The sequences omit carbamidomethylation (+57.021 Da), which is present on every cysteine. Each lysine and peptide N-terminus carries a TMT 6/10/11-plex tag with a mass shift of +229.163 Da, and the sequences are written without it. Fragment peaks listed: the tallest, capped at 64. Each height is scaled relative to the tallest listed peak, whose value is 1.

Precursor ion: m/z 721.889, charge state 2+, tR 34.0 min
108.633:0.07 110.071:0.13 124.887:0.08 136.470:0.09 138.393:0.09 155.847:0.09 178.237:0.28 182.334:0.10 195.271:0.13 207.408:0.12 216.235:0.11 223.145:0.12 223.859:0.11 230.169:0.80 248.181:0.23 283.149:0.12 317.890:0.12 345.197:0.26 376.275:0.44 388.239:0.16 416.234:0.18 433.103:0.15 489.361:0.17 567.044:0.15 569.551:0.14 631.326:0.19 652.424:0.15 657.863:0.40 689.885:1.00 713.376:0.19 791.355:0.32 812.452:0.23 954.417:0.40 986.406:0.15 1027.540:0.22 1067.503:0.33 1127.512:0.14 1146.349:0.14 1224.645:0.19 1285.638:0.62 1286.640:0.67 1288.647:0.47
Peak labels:
230.169	whole tag
345.197	b1
376.275	y1
388.239	a2
416.234	b2
489.361	y2
631.326	b4
652.424	y3
713.376	prec-NH3++
791.355	b5
812.452	y4
954.417	b6
1027.540	y6
1067.503	b7
Best candidate: DASQCYIK
Match confidence: near certain, 99%
Modifications: only the fixed ones | Formula: C57[13C]8H105N13[15N]2O19S | Monoisotopic mass: 1441.7641 Da | Explained intensity: 40% | Backbone bonds with an ion: 6 of 7 | Protein match: thioredoxin-disulfide reductase (NADPH) (TXNRD2, A0ABI7ZIH2) | Position in protein: 444-451 | Order not shown by the fragments: S3-Q4

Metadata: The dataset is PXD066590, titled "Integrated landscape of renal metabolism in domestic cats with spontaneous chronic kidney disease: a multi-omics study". Species of origin: Felis catus. The sample: material: kidney medulla. Enzyme: trypsin. What were the spectra measured on? Orbitrap Fusion Lumos.